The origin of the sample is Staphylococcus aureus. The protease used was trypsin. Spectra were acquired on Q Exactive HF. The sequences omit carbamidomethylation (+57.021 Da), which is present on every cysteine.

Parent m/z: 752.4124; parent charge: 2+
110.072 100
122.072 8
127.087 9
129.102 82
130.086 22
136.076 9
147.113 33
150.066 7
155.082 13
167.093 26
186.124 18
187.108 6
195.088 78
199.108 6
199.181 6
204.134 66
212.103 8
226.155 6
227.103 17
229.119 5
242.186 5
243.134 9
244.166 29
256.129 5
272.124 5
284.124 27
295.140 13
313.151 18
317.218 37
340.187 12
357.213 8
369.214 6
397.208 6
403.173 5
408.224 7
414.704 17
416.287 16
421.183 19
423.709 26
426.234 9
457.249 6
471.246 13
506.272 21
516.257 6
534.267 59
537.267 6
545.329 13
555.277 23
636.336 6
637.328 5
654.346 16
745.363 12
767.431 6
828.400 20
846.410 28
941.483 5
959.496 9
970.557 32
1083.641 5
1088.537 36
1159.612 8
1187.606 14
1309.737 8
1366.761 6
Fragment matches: 110.072 = Imm-H, 129.102 = y1-H2O, 195.088 = b2, 204.134 = y2, 534.267 = b5, 317.218 = y3, 1088.537 = b10, 147.113 = y1, 970.557 = y9, 846.410 = b8, 284.124 = int GPE, 167.093 = a2, 423.709 = b8++, 555.277 = int PNTIE, 130.086 = y1-NH3, 506.272 = a5, 828.400 = b8-H2O, 421.183 = b4, 186.124 = y2-H2O, 313.151 = int PNT, 414.704 = b8-H2O++, 227.103 = int PE, 416.287 = y4, 654.346 = int PNTIEV, 1187.606 = b11, 155.082 = int GP, 545.329 = y5, 471.246 = b9-H2O++, 295.140 = int PNT-H2O, 340.187 = int PEL, 745.363 = b7, 426.234 = int LPNT, 959.496 = b9, 243.134 = int EL, 127.087 = int GP-CO, 1159.612 = a11, 212.103 = int PN, 1309.737 = y12, 1366.761 = y13, 187.108 = y2-NH3, 199.108 = int PE-CO, 397.208 = int GPEL, 516.257 = b5-H2O, 1083.641 = y10, 403.173 = b4-H2O, 229.119 = int EV, 941.483 = b9-H2O
Sequence: HGPELPNTIEVLGK
Reliability: 0.99
Not ruled out: n/a
Mods: none | Elemental formula: C67H110N18O21 | Monoisotopic mass: 1502.8093 Da | Precursor mass error: +0.6 ppm | Matched intensity: 89% | Backbone bonds with an ion: 11 of 13 | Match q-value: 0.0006 | Protein match: Glutamate--tRNA ligase (gltX, P67021) | Neutral mass: 1502.810 Da | Specificity: one end was not made by the enzyme | Order not fixed by the main ion series: P3-E4, P6-N7